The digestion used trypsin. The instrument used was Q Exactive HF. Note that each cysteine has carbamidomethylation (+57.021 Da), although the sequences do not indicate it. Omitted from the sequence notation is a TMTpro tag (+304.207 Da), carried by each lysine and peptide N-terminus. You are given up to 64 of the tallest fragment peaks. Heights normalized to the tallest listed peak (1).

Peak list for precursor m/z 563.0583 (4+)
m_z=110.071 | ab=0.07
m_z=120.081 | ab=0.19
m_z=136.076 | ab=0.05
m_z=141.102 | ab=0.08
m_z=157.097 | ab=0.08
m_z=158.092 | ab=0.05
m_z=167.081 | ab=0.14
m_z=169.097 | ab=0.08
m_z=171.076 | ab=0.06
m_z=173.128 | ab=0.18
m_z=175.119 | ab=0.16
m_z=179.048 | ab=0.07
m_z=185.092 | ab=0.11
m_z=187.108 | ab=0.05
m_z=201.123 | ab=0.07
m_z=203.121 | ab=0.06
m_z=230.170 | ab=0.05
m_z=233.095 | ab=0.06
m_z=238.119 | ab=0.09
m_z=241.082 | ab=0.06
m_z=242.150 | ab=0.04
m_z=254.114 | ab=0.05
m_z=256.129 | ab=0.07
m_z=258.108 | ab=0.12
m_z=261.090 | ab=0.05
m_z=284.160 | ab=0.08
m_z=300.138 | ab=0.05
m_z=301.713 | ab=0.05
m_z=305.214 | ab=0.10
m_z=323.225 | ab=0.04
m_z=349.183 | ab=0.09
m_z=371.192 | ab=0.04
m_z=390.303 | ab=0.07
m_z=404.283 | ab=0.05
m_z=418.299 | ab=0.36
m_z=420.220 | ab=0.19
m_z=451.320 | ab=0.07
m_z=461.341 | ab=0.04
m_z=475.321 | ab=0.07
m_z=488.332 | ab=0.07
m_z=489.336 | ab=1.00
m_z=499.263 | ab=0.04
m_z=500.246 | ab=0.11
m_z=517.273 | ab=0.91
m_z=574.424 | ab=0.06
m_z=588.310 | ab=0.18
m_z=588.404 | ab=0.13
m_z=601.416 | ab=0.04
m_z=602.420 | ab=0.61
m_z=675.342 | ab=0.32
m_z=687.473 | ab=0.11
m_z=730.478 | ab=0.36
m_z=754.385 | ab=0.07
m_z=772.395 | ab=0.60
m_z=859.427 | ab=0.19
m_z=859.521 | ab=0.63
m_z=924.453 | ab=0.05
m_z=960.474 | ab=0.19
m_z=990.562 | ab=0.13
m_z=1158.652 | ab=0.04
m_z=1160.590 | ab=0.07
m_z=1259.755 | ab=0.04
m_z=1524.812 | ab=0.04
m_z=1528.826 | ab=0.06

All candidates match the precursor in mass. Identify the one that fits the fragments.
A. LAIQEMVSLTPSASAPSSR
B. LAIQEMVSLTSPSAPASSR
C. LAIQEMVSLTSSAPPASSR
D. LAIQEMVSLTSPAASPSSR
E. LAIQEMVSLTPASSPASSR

Choose B, LAIQEMVSLTSPSAPASSR. Counting the matched b and y ions gives 13 for A, 16 for B, 14 for C, 13 for D and 13 for E.

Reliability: 99%
Annotated peaks:
mz,ion
175.119,y(1)
349.183,y(3)
420.220,y(4)
517.273,y(5)
588.310,y(6)
675.342,y(7)
772.395,y(8)
859.427,y(9)
960.474,y(10)
1160.590,y(12)
418.299,b(1)
489.336,b(2)
602.420,b(3)
730.478,b(4)
859.521,b(5)
990.562,b(6)
158.092,y(1)-NH3
499.263,y(5)-H2O
500.246,y(5)-NH3
754.385,y(8)-H2O
1158.652,b(8)-H2O
390.303,a(1)
461.341,a(2)
574.424,a(3)
141.102,int AP-CO
157.097,int SP-CO
167.081,int SP-H2O
169.097,int AP
173.128,int SL-CO
185.092,int SP
187.108,int VS
201.123,int SL
233.095,int EM-CO
238.119,int PSA-H2O
242.150,int IQ
256.129,int PSA
258.108,int QE
261.090,int EM
371.192,int IQE
305.214,tag ion